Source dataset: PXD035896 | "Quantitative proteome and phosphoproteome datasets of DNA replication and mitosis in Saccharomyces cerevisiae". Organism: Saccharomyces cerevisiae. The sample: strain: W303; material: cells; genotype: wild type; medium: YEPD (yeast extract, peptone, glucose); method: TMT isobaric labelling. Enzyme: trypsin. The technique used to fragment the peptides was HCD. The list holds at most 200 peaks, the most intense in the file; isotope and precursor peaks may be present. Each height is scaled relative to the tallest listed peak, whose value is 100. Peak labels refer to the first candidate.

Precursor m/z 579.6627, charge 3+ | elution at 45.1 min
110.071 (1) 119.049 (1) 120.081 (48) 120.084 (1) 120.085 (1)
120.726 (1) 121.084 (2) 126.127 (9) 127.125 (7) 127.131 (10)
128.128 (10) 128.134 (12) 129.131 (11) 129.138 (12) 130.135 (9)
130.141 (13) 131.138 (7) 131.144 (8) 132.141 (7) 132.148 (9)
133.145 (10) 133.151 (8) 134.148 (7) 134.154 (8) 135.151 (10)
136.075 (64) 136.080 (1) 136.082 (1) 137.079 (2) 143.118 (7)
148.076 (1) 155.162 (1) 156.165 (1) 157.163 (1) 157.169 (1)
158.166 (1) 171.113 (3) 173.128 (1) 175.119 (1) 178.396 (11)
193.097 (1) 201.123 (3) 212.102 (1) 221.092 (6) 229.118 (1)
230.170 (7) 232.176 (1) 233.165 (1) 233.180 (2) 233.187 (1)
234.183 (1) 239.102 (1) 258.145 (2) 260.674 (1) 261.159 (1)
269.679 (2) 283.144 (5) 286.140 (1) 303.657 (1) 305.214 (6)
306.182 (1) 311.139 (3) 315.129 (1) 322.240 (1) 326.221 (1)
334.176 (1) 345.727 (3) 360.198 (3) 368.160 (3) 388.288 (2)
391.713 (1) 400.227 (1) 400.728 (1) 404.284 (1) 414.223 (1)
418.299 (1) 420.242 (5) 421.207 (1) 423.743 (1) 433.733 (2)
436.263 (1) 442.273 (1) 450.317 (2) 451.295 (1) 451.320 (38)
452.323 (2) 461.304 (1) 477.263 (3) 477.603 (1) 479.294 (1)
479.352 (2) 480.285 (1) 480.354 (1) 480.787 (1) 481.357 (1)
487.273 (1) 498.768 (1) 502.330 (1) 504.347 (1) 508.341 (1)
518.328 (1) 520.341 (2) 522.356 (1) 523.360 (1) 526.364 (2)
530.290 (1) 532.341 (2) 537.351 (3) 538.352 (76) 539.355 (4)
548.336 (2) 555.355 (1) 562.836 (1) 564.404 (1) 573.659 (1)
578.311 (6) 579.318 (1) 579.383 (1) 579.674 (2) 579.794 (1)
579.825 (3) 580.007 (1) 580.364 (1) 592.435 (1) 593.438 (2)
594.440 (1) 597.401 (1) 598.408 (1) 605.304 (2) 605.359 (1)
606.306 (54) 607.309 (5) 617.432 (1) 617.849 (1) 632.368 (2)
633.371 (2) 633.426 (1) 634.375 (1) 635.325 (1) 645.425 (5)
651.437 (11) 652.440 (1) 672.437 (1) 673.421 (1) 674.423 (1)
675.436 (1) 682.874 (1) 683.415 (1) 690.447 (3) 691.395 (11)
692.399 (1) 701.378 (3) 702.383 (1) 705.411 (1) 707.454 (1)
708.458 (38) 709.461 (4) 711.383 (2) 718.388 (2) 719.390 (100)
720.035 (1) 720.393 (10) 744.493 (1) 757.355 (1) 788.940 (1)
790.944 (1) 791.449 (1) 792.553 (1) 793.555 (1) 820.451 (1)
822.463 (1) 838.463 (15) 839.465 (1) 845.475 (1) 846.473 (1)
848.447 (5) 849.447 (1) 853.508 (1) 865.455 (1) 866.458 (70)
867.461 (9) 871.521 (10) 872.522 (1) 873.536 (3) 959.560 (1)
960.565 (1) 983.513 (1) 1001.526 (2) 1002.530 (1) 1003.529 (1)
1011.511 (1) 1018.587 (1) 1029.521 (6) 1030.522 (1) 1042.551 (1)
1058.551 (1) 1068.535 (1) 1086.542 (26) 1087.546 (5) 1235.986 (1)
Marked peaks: 719.39 = b4, 538.35 = y2, 866.46 = b5, 136.08 = imm(Y), 606.31 = b3, 120.08 = imm(F), 708.46 = y4, 451.32 = y1, 1086.54 = b7, 838.46 = a5, 130.14 = reporter, 129.14 = reporter, 128.13 = reporter, 129.13 = reporter, 691.40 = a4, 651.44 = y3, 133.15 = reporter, 127.13 = reporter, 128.13 = reporter, 871.52 = y5, 720.39 = b4 M+1, 135.15 = reporter, 130.14 = reporter, 867.46 = b5 M+1, 132.15 = reporter, 126.13 = reporter, 133.15 = reporter, 131.14 = reporter, 134.15 = reporter, 131.14 = reporter, 132.14 = reporter, 127.13 = reporter, 134.15 = reporter, 143.12 = int(GL-CO), 1029.52 = b6, 305.21 = whole tag, 221.09 = int(YG), 848.45 = b5-H2O, 420.24 = b1, 1087.55 = b7 M+1, 283.14 = int(FY-CO), 607.31 = b3 M+1, 539.36 = y2 M+1, 709.46 = y4 M+1, 701.38 = b4-H2O, 345.73 = y4-H2O++, 368.16 = int(FYG), 477.26 = b2, 690.45 = y4-H2O, 311.14 = int(FY), 171.11 = int(GL), 201.12 = int(LS), 520.34 = y2-H2O, 1001.53 = a6, 269.68 = y2++, 452.32 = y1 M+1, 137.08 = imm(Y) M+1, 258.15 = int(GLS), 839.47 = a5 M+1, 193.10 = int(YG-CO), 1030.52 = b6 M+1, 1018.59 = y6, 853.51 = y5-H2O, 260.67 = y2-H2O++, 872.52 = y5 M+1, 1002.53 = a6 M+1, 692.40 = a4 M+1, 334.18 = int(YGL), 1003.53 = a6 M+2, 633.43 = y3-H2O, 173.13 = int(LS-CO), 849.45 = b5-H2O M+1, 436.26 = y5++, 1058.55 = a7, 326.22 = y3++, 652.44 = y3 M+1, 702.38 = b4-H2O M+1, 573.66 = p-H2O+++, 1068.54 = b7-H2O, 421.21 = int(YGLS), 1011.51 = b6-H2O, 233.17 = int(LF-CO), 261.16 = int(LF)
Candidate peptides: {"[+304.2071]-DGELFYGLSK[+304.2071]": "confident, 99%"}
Elemental formula: C68[13C]14H127N13[15N]4O23
Calculated monoisotopic mass: 1735.9642 Da
Bond coverage: 9 of 9
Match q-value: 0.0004
From protein: Large ribosomal subunit protein mL41 (MRPL27, P36526)
Residues the ladder does not order: none